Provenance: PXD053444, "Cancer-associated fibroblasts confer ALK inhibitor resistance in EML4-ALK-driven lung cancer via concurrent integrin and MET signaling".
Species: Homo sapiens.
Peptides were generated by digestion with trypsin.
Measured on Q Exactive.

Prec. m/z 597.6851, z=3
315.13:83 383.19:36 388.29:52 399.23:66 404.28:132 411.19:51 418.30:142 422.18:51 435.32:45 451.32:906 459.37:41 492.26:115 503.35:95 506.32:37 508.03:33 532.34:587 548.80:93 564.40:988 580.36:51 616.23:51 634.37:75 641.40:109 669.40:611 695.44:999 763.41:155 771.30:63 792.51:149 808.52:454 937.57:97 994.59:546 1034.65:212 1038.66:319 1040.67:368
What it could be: {"[+304.2071]-LNHQGELMLK[+304.2071]": "99%"}
Modifications: a TMTpro tag on the N-terminus and a TMTpro tag on K10; Precursor mass error: -2.0 ppm; Intensity explained: 74%; Cleavages seen: 9 of 9; Taxon: Homo sapiens; Precursor neutral mass: 1790.033 Da
Peak labels:
695.44 → y3
564.40 → y2
451.32 → y1
669.40 → b3
532.34 → b2
994.59 → y6
808.52 → y4
418.30 → b1
492.26 → b6++
641.40 → a3
937.57 → y5
548.80 → b7++
315.13 → int QGE
399.23 → b4++